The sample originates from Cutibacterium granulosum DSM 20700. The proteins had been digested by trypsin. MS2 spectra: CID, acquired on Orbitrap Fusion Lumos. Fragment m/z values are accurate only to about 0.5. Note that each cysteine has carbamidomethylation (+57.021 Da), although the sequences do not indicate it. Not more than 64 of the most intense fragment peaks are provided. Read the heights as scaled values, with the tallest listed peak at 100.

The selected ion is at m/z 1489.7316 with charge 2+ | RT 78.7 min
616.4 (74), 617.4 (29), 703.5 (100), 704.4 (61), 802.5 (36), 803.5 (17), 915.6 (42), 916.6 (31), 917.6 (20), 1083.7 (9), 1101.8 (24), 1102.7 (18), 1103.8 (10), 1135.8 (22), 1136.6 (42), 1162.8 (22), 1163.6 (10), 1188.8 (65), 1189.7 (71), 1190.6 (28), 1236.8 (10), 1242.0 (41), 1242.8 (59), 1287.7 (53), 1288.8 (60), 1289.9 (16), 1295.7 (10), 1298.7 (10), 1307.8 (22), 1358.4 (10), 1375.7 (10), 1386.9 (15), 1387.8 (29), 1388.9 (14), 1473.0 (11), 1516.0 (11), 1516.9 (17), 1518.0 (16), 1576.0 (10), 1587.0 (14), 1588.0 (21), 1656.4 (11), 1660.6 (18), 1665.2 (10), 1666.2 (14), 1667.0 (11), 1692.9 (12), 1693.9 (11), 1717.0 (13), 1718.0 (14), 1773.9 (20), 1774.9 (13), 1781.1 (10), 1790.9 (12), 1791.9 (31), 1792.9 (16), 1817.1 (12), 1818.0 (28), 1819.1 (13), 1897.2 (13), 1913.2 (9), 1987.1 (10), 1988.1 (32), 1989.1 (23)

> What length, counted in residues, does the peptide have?
The peptide has 28 residues.

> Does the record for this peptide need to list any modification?
None to report.

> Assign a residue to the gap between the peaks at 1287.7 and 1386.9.
The spacing of 99.2 matches valine (V), whose residue mass is 99.1.

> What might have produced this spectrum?
TYTMPDPGEGLTEAEVVSWLVSPGDTVK
Posterior probability: 90%

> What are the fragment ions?
y6	616.4
y7 +S	703.5
y8 +V	802.5
y9 +L	915.6
y10 +W	1101.8
y11 +S	1188.8
y12 +V	1287.7
y13 +V	1386.9
y14 +E	1516.0
y15 +A	1587.0
y17 +TE	1817.1
y19 +GL	1987.1
y22^2 +PGE	1135.8
y24^2 +PD	1242.0
b11	1162.8
b17	1790.9
y10-H2O	1083.7
y6 isotope	617.4
y8 isotope	803.5
y9 isotope	916.6
y10 isotope	1102.7

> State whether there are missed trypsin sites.
No, none.